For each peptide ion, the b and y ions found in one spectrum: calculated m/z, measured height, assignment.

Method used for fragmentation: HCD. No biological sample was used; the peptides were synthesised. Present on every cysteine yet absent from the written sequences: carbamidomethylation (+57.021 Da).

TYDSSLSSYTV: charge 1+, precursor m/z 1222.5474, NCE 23
667.293[0.350] (b6)
754.325[0.563] (b7)
841.357[0.646] (b8)
1004.421[1.000] (b9)
1105.468[0.805] (b10)

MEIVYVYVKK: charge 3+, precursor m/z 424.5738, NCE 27
147.113[0.130] (y1)
187.642[0.011] (y3++)
261.090[0.568] (b2)
269.173[0.168] (y4++)
275.208[0.357] (y2)
318.708[0.052] (y5++)
374.174[0.332] (b3)
374.276[0.280] (y3)
400.239[0.144] (y6++)
449.773[0.240] (y7++)
473.243[0.258] (b4)
506.315[0.195] (y8++)
537.340[1.000] (y4)
570.837[0.158] (y9++)
636.306[0.098] (b5)
636.408[0.486] (y5)
735.375[0.027] (b6)
799.471[0.945] (y6)
898.540[0.419] (y7)

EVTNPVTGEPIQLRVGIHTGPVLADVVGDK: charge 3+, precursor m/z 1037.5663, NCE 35
147.113[0.253] (y1)
229.118[0.535] (b2)
262.140[0.118] (y2)
319.161[0.622] (y3)
330.166[0.262] (b3)
418.230[0.486] (y4)
444.209[0.137] (b4)
517.298[0.608] (y5)
541.262[0.103] (b5)
632.325[0.312] (y6)
654.351[0.111] (y13++)
703.362[0.304] (y7)
816.446[0.207] (y8)
817.449[0.072] (b15++)
923.531[0.072] (y18++)
1012.567[0.197] (y10)
1069.589[0.348] (y11)
1092.629[1.000] (y21++)
1157.150[0.148] (y22++)
1170.636[0.313] (y12)
1185.661[0.661] (y23++)
1236.184[0.903] (y24++)
1285.719[0.256] (y25++)
1307.695[0.170] (y13)
1334.245[0.735] (y26++)
1441.790[0.090] (y28++)

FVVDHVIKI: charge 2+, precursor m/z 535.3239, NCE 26
132.102[0.120] (y1)
247.144[0.569] (b2)
260.197[0.745] (y2)
305.208[0.025] (y5++)
346.213[0.050] (b3)
373.281[0.078] (y3)
412.255[0.244] (y7++)
461.790[0.140] (y8++)
469.777[0.124] (b8++)
472.349[0.049] (y4)
598.298[0.081] (b5)
609.408[0.137] (y5)
697.367[0.242] (b6)
724.435[0.223] (y6)
810.451[0.605] (b7)
823.504[1.000] (y7)
922.572[0.094] (y8)
938.546[0.108] (b8)

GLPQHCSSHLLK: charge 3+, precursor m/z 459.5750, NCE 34
147.113[0.614] (y1)
171.113[0.356] (b2)
187.144[0.045] (y3++)
260.197[0.346] (y2)
373.281[0.156] (y3)
422.721[0.060] (y7++)
491.250[0.648] (y8++)
555.280[0.124] (y9++)
597.372[0.084] (y5)
603.806[1.000] (y10++)
684.404[0.132] (y6)
844.435[0.289] (y7)
981.493[0.365] (y8)

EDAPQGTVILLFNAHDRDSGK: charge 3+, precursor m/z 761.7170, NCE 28
147.113[0.074] (y1)
245.077[0.315] (b2)
291.166[0.084] (y3)
316.114[0.082] (b3)
562.294[0.078] (y5)
573.768[0.050] (y10++)
630.310[0.069] (y11++)
677.321[0.044] (y6)
686.852[0.120] (y12++)
743.394[0.208] (y13++)
792.928[0.235] (y14++)
814.380[0.067] (y7)
843.452[0.174] (y15++)
871.963[1.000] (y16++)
885.417[0.043] (y8)
935.992[0.293] (y17++)
984.518[0.965] (y18++)
1020.037[0.064] (y19++)
1146.529[0.081] (y10)
1259.613[0.040] (y11)
1372.697[0.039] (y12)

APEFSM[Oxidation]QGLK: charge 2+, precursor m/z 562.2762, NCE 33
147.113[0.257] (y1)
169.097[0.257] (b2)
260.197[0.027] (y2)
298.140[0.134] (b3)
317.218[0.101] (y3)
340.176[0.017] (y6++)
413.710[0.009] (y7++)
445.208[0.031] (b4)
445.277[0.052] (y4)
526.758[1.000] (y9++)
532.240[0.010] (b5)
592.312[0.066] (y5)
679.344[0.263] (y6)
826.413[0.441] (y7)
955.455[0.344] (y8)
977.440[0.016] (b9)
1052.508[0.037] (y9)

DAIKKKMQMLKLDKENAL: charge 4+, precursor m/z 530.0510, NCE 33
132.102[1.000] (y1)
187.071[0.106] (b2)
203.139[0.455] (y2)
300.155[0.033] (b3)
342.724[0.016] (b6++)
408.244[0.016] (b7++)
428.250[0.014] (b4)
439.258[0.026] (b11+++)
472.273[0.043] (b8++)
476.952[0.112] (b12+++)
478.588[0.009] (y12+++)
515.295[0.038] (b13+++)
522.308[0.037] (y9++)
537.794[0.038] (b9++)
556.345[0.014] (b5)
557.993[0.020] (b14+++)
563.984[0.017] (y14+++)
594.336[0.110] (b10++)
601.007[0.085] (b15+++)
606.683[0.062] (y15+++)
639.022[0.057] (b16+++)
644.378[0.047] (y16+++)
658.383[0.070] (b11++)
662.701[0.099] (b17+++)
714.925[0.028] (b12++)
772.439[0.022] (b13++)
781.426[0.023] (y13++)
802.430[0.016] (y7)
845.473[0.021] (y14++)
930.525[0.020] (y8)

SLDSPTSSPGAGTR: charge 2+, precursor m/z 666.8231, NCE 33
175.119[0.041] (y1)
201.123[0.411] (b2)
276.167[0.010] (y2)
316.150[0.344] (b3)
323.169[0.007] (y7++)
333.188[0.052] (y3)
403.182[0.135] (b4)
404.225[0.012] (y4)
417.209[0.004] (y9++)
461.247[0.041] (y5)
465.736[0.462] (y10++)
500.235[0.061] (b5)
509.252[0.087] (y11++)
558.299[0.573] (y6)
601.283[0.015] (b6)
645.331[0.268] (y7)
688.315[0.010] (b7)
732.363[0.339] (y8)
775.347[0.011] (b8)
833.411[0.275] (y9)
930.464[1.000] (y10)
1017.496[0.235] (y11)
1132.523[0.328] (y12)

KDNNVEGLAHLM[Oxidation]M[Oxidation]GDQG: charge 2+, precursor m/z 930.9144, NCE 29
204.098[0.248] (y2)
244.129[0.279] (b2)
358.172[0.130] (b3)
376.146[0.071] (y4)
472.215[0.175] (b4)
523.182[0.334] (y5)
539.767[0.270] (b10++)
571.283[0.492] (b5)
596.309[0.174] (b11++)
669.827[0.343] (b12++)
670.217[0.284] (y6)
700.326[0.561] (b6)
743.345[0.262] (b13++)
757.348[0.075] (b7)
771.856[0.135] (b14++)
783.301[0.171] (y7)
829.369[1.000] (b15++)
870.432[0.498] (b8)
893.398[0.319] (b16++)
920.360[0.353] (y8)
941.469[0.539] (b9)
991.397[0.316] (y9)
1078.528[0.542] (b10)
1161.503[0.353] (y11)
1191.612[0.534] (b11)
1290.545[0.145] (y12)
1338.647[0.076] (b12)